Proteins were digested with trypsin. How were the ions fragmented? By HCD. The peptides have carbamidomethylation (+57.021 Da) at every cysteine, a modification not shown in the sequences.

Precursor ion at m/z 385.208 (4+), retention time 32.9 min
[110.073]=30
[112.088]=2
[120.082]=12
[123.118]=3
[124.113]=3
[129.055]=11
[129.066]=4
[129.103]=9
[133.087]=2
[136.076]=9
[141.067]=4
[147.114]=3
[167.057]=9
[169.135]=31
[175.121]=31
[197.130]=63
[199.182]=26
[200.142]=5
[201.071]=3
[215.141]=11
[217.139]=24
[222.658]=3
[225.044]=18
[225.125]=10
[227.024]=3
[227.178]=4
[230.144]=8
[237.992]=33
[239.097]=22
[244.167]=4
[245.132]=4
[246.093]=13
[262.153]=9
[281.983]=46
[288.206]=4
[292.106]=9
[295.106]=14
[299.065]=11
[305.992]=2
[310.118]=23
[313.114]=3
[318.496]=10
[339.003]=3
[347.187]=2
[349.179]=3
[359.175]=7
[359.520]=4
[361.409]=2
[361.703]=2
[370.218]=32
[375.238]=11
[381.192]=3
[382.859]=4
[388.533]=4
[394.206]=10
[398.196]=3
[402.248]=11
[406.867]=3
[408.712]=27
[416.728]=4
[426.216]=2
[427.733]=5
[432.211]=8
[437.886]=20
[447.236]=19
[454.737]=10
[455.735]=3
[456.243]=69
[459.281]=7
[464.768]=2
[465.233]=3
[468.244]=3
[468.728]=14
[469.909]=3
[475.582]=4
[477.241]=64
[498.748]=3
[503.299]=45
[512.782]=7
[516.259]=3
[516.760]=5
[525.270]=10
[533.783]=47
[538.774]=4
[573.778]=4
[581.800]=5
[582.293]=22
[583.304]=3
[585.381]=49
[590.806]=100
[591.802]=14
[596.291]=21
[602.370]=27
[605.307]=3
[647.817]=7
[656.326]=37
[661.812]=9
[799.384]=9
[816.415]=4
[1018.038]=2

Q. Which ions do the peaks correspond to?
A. 175.121 is y1, 459.281 is y4, 230.144 is y4^2, 816.415 is y7, 408.712 is y7^2, 477.241 is y8^2, 318.496 is y8^3, 533.783 is y9^2, 590.806 is y10^2, 394.206 is y10^3, 656.326 is y11^2, 437.886 is y11^3, 475.582 is y12^3, 227.178 is b2, 799.384 is y7-NH3, 468.728 is y8-NH3^2, 525.270 is y9-NH3^2, 581.800 is y10-H2O^2, 582.293 is y10-NH3^2, 647.817 is y11-NH3^2, 199.182 is a2, 110.073 is imm H, 112.088 is imm R-NH3

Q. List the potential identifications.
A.
1. ILMNLHNNEAGRR | 0.99

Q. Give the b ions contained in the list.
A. b2.